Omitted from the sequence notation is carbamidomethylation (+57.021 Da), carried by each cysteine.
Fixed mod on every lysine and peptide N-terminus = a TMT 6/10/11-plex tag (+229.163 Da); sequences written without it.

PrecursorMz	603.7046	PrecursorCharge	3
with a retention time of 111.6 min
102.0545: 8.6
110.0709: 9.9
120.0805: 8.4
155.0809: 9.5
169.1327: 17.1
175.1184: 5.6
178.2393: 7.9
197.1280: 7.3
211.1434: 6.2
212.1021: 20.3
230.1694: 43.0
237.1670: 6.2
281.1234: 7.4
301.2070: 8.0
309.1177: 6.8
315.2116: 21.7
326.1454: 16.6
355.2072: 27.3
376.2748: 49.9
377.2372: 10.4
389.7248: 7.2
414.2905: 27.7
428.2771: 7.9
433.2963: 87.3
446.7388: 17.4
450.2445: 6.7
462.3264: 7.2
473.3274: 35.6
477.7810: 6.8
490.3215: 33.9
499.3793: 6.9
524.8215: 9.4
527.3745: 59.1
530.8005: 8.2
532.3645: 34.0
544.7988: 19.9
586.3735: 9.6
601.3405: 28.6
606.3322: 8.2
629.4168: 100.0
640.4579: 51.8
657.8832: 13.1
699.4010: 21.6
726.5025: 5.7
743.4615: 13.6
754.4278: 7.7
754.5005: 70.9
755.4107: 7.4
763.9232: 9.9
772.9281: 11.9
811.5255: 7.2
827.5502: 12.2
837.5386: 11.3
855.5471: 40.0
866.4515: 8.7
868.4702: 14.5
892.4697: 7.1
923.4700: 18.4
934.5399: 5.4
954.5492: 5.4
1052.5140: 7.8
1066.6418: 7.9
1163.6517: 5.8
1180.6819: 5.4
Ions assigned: 376.27 = y1 +K, 433.30 = y2 +G, 532.36 = y3 +V, 629.42 = y4 +P, 315.21 = y4^2, 743.46 = y5 +N, 954.55 = y7 +PN, 477.78 = y7^2, 301.21 = b1 +A, 414.29 = b2 +L, 527.37 = b3 +I, 640.46 = b4 +L, 754.50 = b5 +N, 855.55 = b6 +T, 1066.64 = b8 +PN, 1180.68 = b9 +N, 837.54 = b6-H2O, 1163.65 = b9-NH3, 499.38 = a3, 726.50 = a5, 827.55 = a6, 169.13 = int PV-CO, 197.13 = int PV, 212.10 = int PN, 326.15 = int PNN, 230.17 = tag ion
Assignment: ALILNTPNNPVGK
Confidence in the match: very strong
Chemical formula: C76[13C]8H143N19[15N]2O22
Bonds covered: 11 of 12
Measured neutral mass: 1808.092 Da
Order not fixed by the main ion series: P7-N8

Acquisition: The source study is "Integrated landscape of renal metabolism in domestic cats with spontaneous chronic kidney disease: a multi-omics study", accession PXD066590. The analysed material came from Felis catus. The study profiles metabolic reprogramming in the kidneys of domestic cats with spontaneous chronic kidney disease, comparing healthy controls, early-stage (IRIS 1/2) and late-stage (IRIS 3/4) CKD. Renal cortex and medulla proteomes were measured with TMT 6-plex multiplexing, with pooled reference channels in every set, alongside serum metabolomics and tissue RNA-seq. The proteins had been digested by trypsin. Tandem mass spectra were obtained on Orbitrap Fusion Lumos.